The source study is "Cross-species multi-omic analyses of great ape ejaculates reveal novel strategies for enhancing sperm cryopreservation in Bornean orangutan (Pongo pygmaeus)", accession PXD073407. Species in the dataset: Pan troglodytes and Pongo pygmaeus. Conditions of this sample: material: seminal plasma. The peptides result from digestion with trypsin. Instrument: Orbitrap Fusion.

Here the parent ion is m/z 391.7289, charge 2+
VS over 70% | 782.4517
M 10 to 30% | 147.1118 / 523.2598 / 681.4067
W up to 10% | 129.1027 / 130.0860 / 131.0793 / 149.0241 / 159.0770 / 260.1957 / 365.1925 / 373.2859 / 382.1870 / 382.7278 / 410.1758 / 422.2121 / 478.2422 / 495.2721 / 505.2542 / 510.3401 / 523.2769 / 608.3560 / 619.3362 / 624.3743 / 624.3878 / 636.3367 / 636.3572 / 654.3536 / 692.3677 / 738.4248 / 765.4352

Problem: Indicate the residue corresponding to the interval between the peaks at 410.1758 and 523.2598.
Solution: Subtraction gives 113.0840, which matches the residue mass of leucine or isoleucine (L/I) (113.0841).

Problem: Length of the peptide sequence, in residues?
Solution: Number of residues: 7.

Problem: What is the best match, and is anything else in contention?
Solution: TGNHILK (99%)

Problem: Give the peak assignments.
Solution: prec = 782.4517, y1 = 147.1118, y6 = 681.4067, b5 = 523.2598, y1-18 = 129.1027, b6 = 636.3367, y2 = 260.1957, y1-17 = 130.0860, b4 = 410.1758, prec-18^2 = 382.7278, y4 = 510.3401, b2 = 159.0770, b5-18 = 505.2542, y3 = 373.2859, int GNHI = 422.2121, a2 = 131.0793, y5 = 624.3878, int NHI = 365.1925